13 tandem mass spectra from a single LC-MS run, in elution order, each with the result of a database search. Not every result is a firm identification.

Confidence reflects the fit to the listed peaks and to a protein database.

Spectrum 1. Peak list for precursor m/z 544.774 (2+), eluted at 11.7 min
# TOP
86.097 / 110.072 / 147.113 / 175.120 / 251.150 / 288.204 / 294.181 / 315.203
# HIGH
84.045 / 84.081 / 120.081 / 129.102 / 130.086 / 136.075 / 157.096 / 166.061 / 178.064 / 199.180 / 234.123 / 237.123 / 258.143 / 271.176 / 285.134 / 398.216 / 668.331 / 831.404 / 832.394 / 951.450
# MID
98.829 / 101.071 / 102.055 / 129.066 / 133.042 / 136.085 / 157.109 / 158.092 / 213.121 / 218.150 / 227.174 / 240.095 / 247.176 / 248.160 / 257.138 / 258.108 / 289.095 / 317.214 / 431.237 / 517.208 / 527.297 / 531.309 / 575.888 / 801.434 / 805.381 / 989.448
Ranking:
1) VGTYSEHPAK	very high
Calculated mass: 1087.5298 Da | Share of listed intensity explained: 33% | Bond coverage: 6 of 9 | Specificity: one end was not made by the enzyme
Marked peaks: immonium E-H2O 84.045, immonium K-NH3 84.081, immonium E 102.055, immonium H 110.072, a2 129.102, y1-NH3 130.086, immonium Y 136.075, y1 147.113, b2 157.096, y2 218.150, b3 258.143, y3 315.203, y6 668.331, y7 831.404

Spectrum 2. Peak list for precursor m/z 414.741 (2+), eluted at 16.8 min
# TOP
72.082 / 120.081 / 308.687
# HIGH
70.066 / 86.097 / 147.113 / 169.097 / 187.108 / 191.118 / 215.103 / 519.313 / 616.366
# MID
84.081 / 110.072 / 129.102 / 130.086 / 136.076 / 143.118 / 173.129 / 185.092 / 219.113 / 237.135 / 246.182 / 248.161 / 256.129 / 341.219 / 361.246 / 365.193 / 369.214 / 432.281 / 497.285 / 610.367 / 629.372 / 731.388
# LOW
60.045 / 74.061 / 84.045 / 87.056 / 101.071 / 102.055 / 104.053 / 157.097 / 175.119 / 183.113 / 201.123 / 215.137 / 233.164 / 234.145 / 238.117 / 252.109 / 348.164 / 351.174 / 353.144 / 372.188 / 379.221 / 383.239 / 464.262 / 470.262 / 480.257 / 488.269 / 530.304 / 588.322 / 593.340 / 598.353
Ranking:
1) AFLNHVK	high
Calculated mass: 827.4654 Da | Share of listed intensity explained: 49% | Bond coverage: 6 of 6 | Specificity: one end was not made by the enzyme
Marked peaks: immonium V 72.082, immonium K-NH3 84.081, immonium L/I 86.097, immonium N 87.056, immonium H 110.072, immonium F 120.081, y1-H2O 129.102, y1-NH3 130.086, y1 147.113, a2 191.118, b2 219.113, internal-HV 237.135, y2 246.182, internal-NH 252.109, internal-LNH 365.193, y6²⁺ 379.221, y3 383.239, internal-LNHV 464.262, y4-NH3 480.257, y4 497.285, y5-NH3 593.340, y5 610.367

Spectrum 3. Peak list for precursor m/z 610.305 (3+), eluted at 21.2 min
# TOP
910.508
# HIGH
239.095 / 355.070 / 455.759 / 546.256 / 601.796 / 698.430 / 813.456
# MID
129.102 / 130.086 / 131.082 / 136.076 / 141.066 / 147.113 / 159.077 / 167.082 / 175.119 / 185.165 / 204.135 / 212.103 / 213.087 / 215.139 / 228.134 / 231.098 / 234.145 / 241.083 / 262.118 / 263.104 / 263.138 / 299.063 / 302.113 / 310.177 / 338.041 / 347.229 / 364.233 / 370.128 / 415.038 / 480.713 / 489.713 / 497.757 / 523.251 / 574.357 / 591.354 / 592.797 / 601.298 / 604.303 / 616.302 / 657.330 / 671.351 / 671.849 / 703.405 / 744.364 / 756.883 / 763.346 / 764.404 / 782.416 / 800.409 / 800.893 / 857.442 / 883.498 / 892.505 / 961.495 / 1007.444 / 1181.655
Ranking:
1) GTASGNGC[Carbamidomethyl]TLPN[Deamidated]GRPLQK	high
Calculated mass: 1827.8897 Da | Share of listed intensity explained: 35% | Bond coverage: 7 of 17
Marked peaks: y1-H2O 129.102, y1-NH3 130.086, a2 131.082, b2-H2O 141.066, y1 147.113, b2 159.077, b3-H2O 212.103, y8²⁺ 455.759, prec-H2O³⁺ 604.303, y12²⁺ 671.351, y12²⁺ 13C 671.849, y6 698.430, y14²⁺ 756.883, y7 813.456, y8 910.508

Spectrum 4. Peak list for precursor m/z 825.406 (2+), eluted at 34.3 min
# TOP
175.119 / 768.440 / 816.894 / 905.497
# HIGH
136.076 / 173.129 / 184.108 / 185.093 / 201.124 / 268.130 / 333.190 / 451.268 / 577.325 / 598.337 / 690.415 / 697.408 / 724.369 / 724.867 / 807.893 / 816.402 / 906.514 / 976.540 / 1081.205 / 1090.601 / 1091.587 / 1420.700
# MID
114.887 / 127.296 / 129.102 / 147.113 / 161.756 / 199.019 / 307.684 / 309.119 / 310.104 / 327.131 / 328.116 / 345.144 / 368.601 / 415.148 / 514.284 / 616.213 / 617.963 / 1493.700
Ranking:
1) QTDSQNAHAVFYLR	very high
Calculated mass: 1648.7958 Da | Share of listed intensity explained: 48% | Bond coverage: 9 of 13 | Specificity: one end was not made by the enzyme
Marked peaks: immonium Y 136.076, y1 175.119, b3-H2O 327.131, b3-NH3 328.116, b3 345.144, b4-NH3 415.148, y3 451.268, y4 598.337, y5 697.408, y6 768.440, prec-H2O²⁺ 816.402, prec-NH3²⁺ 816.894, y7 905.497, y8 976.540, y12 1420.700

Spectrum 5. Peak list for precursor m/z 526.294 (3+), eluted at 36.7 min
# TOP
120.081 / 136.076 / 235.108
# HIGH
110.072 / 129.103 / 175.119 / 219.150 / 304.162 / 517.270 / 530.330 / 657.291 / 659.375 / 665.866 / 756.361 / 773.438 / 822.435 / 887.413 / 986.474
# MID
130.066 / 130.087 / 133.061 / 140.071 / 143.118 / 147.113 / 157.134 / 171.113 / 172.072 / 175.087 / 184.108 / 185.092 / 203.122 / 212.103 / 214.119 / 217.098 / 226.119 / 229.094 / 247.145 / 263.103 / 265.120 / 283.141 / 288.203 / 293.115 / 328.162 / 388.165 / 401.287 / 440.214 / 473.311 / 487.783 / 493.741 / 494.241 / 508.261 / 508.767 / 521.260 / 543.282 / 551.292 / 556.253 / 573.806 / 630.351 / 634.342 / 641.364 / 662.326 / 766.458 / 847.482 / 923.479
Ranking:
1) FVAIGDHAGHVGLGVK	high
Calculated mass: 1575.8522 Da | Share of listed intensity explained: 28% | Bond coverage: 7 of 15 | Specificity: one end was not made by the enzyme
Marked peaks: immonium H 110.072, immonium F 120.081, y1-H2O 129.103, y1-NH3 130.087, y1 147.113, a2 219.150, b2 247.145, y5 473.311, y10²⁺ 487.783, b10-H2O²⁺ 494.241, y12²⁺ 573.806, y13²⁺ 630.351, y14²⁺ 665.866, y8 766.458

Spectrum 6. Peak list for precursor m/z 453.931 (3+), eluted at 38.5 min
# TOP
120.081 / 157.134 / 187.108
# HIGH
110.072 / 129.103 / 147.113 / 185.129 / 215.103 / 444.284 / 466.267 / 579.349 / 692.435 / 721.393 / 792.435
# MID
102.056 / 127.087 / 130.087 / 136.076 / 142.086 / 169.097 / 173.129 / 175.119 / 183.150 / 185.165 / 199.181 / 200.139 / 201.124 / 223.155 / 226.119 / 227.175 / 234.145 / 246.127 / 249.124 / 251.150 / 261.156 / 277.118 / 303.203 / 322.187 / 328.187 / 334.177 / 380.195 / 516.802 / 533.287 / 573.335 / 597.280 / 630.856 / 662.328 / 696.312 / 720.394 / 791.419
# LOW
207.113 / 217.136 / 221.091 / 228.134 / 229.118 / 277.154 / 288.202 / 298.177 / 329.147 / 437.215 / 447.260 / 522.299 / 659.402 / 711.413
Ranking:
1) VDLAHIHTVINK	moderate
Marked peaks: immonium H 110.072, y1-H2O 129.103, y1-NH3 130.087, y1 147.113, a2 187.108, b2 215.103, y2 261.156, internal-LAH 322.187, b3 328.187, internal-DLAH 437.215, y9²⁺ 516.802, y11²⁺ 630.856, y6 711.413

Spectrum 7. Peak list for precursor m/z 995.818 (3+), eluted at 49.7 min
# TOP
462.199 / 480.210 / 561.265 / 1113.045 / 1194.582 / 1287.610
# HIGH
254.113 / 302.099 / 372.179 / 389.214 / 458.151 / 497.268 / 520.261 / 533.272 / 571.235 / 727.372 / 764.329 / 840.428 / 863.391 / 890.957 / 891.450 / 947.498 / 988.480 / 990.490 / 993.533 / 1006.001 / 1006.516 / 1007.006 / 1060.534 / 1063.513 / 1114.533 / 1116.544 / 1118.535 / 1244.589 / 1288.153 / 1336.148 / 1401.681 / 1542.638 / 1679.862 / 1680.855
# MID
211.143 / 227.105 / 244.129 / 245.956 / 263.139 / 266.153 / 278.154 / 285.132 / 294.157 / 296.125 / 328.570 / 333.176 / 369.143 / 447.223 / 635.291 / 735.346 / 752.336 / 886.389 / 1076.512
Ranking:
1) EPSPSVYVDTETPEHQQLQNSGGLLMK picked at isotope +1	high
Calculated mass: 2983.4233 Da | Share of listed intensity explained: 38% | Bond coverage: 12 of 26
Marked peaks: b2 227.105, y2 278.154, b3-H2O 296.125, internal-PSVY 447.223, b5-H2O 480.210, y13²⁺ 727.372, y15²⁺ 840.428, y16²⁺ 890.957, y9 947.498, y18²⁺ 1006.001, y19²⁺ 1063.513, y20²⁺ 1113.045, y21²⁺ 1194.582, y23²⁺ 1287.610, y24²⁺ 1336.148, y15 1679.862, y15 13C 1680.855

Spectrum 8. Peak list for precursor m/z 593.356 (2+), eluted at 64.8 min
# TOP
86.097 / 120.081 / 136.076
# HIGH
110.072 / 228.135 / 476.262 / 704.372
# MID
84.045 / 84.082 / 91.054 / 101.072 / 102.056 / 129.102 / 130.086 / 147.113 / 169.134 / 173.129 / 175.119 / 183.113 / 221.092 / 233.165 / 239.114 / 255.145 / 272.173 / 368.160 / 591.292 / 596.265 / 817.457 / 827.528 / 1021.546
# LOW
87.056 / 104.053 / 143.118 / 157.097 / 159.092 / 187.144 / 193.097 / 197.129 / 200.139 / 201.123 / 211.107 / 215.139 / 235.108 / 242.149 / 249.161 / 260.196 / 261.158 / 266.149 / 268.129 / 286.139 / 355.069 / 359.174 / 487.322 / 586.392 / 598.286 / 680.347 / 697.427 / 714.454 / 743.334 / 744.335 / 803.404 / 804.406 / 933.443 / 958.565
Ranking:
1) INMLQVNILK	high
Calculated mass: 1184.6951 Da | Share of listed intensity explained: 32% | Bond coverage: 7 of 9 | Specificity: one end was not made by the enzyme
Marked peaks: immonium Q-NH3 84.045, immonium K-NH3 84.082, immonium L/I 86.097, immonium N 87.056, immonium Q 101.072, immonium M 104.053, y1-H2O 129.102, y1-NH3 130.086, y1 147.113, a2 200.139, b2-NH3 211.107, b2 228.135, y2 260.196, b3 359.174, y4 487.322, y5 586.392, y6-NH3 697.427, y6 714.454, y7 827.528, y8 958.565

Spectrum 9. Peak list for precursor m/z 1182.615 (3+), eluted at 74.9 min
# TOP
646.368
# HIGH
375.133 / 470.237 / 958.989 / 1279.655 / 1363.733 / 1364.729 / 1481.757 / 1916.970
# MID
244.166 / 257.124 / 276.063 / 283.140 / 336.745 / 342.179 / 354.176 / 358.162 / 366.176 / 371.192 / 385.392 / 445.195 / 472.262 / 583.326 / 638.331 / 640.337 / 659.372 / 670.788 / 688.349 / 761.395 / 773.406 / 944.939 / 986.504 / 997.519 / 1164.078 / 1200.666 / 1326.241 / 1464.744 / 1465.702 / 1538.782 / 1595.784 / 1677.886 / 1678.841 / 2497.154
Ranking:
1) NVQQLGFEDIEIQIPQQVANPNAHVDPNIFR picked at isotope +2	high
Calculated mass: 3542.7906 Da | Share of listed intensity explained: 54% | Bond coverage: 10 of 30
Marked peaks: internal-QQ 257.124, internal-ANP 283.140, b3 342.179, internal-PQQ 354.176, internal-EDI 358.162, internal-EIQ 371.192, b4 470.237, b5 583.326, b6 640.337, y5 646.368, y12-H2O²⁺ 688.349, y6 761.395, y14-H2O²⁺ 773.406, y17²⁺ 958.989, y8 997.519, y11 1279.655, y13 1464.744, y17 1916.970

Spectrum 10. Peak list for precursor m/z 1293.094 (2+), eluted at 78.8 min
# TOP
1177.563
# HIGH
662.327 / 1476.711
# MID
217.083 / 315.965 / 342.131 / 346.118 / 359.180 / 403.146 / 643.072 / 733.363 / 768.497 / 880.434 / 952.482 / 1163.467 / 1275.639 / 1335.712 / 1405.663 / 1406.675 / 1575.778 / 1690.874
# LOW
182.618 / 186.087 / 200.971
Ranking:
1) SEADLGQC[Carbamidomethyl]FVAIDPEAFAPGFADR picked at isotope +2	low
2) SEADLGQ[Deamidated]C[Carbamidomethyl]FVAIDPEAFAPGFADR picked at isotope +1	very low
The 1 Da shift has two readings: isotope or deamidation.
Marked peaks, assuming the first: internal-GQ 186.087, b2 217.083, internal-DPE 342.131, internal-GQC[Carbamidomethyl] 346.118, b4 403.146, y6 662.327, y7 733.363, y8 880.434, y11 1177.563, y13 1405.663, y13 13C 1406.675, y14 1476.711, y15 1575.778

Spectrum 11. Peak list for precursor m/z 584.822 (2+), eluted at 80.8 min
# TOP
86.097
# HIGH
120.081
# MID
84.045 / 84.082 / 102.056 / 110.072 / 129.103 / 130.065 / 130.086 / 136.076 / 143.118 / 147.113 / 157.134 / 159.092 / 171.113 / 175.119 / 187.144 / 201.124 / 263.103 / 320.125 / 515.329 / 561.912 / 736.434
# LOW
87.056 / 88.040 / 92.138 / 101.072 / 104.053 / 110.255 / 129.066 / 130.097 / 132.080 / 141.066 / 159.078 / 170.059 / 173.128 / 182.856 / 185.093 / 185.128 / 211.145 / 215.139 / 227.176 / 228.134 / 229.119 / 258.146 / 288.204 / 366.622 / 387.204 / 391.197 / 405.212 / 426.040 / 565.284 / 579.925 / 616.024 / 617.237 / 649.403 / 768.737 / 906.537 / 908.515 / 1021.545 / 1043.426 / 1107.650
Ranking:
1) FDGLSFITIR	moderate
Marked peaks: immonium L/I 86.097, immonium D 88.040, immonium F 120.081, y1 175.119, internal-GLS 258.146, b2 263.103, y2 288.204, b3 320.125, internal-GLSF 405.212, y5 649.403, y6 736.434, y8 906.537

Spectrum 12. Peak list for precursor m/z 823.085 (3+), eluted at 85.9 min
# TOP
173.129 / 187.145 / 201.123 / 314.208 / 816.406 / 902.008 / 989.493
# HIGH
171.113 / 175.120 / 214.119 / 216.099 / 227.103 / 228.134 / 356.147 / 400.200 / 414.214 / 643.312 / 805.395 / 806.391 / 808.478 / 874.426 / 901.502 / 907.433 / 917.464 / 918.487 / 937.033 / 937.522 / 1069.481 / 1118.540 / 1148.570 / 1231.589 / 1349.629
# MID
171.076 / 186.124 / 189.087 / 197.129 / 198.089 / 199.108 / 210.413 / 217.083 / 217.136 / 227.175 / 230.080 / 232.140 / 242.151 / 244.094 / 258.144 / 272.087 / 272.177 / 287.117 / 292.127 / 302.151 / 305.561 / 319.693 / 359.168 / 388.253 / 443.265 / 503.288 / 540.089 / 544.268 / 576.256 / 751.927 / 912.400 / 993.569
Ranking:
1) SILLFTAWWSESQTPSEDLQK picked at isotope +1	moderate
Marked peaks: a2 173.129, b2 201.123, y2-NH3 258.144, b3 314.208, y3 388.253, y7-NH3²⁺ 400.200, y4 503.288, y7 816.406, y8 917.464

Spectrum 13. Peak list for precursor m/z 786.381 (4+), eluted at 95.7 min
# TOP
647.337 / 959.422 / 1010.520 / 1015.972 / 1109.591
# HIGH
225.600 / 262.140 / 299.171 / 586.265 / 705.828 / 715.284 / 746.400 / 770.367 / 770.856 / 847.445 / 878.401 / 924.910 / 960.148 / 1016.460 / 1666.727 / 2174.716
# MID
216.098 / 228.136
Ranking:
1) KFDADGSGKLEFDEFC[Carbamidomethyl]ALVYTVANTVDK picked at isotope +3	high
Calculated mass: 3138.4856 Da | Share of listed intensity explained: 59% | Bond coverage: 9 of 27
Marked peaks: internal-NT 216.098, y2 262.140, y6 647.337, b13²⁺ 705.828, y7 746.400, b14²⁺ 770.367, y8 847.445, b17²⁺ 959.422, y9 1010.520, b18²⁺ 1015.972, y10 1109.591

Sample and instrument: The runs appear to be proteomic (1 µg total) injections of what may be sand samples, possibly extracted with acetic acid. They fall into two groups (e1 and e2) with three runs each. Proteolysis: trypsin. Precursor fragmentation: HCD.